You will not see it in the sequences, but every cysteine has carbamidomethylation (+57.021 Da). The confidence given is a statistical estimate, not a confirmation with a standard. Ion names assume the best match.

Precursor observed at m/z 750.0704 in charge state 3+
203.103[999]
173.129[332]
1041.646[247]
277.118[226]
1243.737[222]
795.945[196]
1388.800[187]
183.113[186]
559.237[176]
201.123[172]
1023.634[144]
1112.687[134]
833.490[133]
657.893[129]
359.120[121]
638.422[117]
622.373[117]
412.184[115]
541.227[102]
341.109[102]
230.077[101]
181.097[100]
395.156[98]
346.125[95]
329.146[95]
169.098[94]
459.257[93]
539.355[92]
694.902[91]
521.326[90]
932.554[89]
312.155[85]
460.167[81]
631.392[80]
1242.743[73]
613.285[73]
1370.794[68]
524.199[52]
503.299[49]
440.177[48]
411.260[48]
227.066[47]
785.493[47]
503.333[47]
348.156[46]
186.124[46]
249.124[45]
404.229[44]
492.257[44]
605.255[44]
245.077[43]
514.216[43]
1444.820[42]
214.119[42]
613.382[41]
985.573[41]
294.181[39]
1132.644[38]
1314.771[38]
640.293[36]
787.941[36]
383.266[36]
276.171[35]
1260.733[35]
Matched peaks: 203.103 is y2 +PS, 459.257 is y4 +KQ, 833.490 is y7 +KVF, 932.554 is y8 +V, 1243.737 is y11 +PTL, 622.373 is y11++, 1314.771 is y12 +A, 657.893 is y12++, 795.945 is y14++ +FE, 201.123 is b2 +VT, 559.237 is b5 +EDN, 183.113 is b2-H2O, 312.155 is b3-H2O, 541.227 is b5-H2O, 640.293 is b6-H2O, 173.129 is a2, 169.098 is internal AP, 186.124 is internal NV-CO, 214.119 is internal NV, 227.066 is internal ED-H2O, 230.077 is internal DN, 245.077 is internal ED, 249.124 is internal FE-CO, 276.171 is internal FK, 277.118 is internal FE, 329.146 is internal DNV, 341.109 is internal EDN-H2O, 346.125 is internal TED, 348.156 is internal FEA, 359.120 is internal EDN, 404.229 is internal FKQ, 411.260 is internal PTLV, 460.167 is internal TEDN, 503.299 is internal VFKQ, 503.333 is internal KVFK, 539.355 is internal PTLVK, 638.422 is internal PTLVKV
Match: VTEDNVFEAPTLVKVFKQPS
Match confidence: very likely
Mods: none; Mass error: +4.7 ppm; Explained intensity: 69%; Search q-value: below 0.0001; Protein match: CD166 antigen (Alcam, Q61490); Residues: 116-135; Precursor neutral mass: 2247.189 Da; Stretches of unproven order: V1-T2, E3-N5, F7-E8, P10-L12, K14-F16, K17-Q18, P19-S20

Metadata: The peptides were measured without protease digestion. The instrument used was Q Exactive.